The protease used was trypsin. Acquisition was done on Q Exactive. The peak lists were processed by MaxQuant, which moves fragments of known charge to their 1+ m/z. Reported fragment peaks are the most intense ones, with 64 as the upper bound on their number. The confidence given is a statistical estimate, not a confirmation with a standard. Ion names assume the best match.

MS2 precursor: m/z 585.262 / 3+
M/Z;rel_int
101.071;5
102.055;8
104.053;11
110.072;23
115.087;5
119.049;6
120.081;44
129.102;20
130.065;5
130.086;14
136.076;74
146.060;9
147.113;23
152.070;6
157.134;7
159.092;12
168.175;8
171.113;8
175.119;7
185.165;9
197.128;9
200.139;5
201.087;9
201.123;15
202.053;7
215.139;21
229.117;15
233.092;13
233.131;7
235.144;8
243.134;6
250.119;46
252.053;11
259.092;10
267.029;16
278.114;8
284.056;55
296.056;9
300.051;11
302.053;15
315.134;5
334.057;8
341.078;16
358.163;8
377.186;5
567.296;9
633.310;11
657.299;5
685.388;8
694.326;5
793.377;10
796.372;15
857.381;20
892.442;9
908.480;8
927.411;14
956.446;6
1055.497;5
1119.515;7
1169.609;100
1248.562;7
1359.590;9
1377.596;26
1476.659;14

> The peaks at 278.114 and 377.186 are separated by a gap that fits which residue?
It works out to 99.072, which fits valine (V) (residue mass 99.068).

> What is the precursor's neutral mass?
It is 1752.764 Da, since (m/z − 1.00728) × 3 gives that value.

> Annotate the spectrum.
102.055 immonium E, 104.053 immonium M, 129.102 y(1)-H2O, 130.086 y(1)-NH3, 136.076 immonium Y, 147.113 y(1), 250.119 a(2), 278.114 b(2), 358.163 internal VEE, 377.186 b(3), 694.326 y(5), 857.381 y(6), 956.446 y(7), 1119.515 y(8), 1248.562 y(9), 1359.590 y(10)-H2O, 1377.596 y(10), 1476.659 y(11)

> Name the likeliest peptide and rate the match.
NYVEEYVYEM(+15.99)RDK 0.99

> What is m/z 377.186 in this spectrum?
The peak at m/z 377.186 is the ion b(3), which here means the first 3 residues (NYV), charge 1+.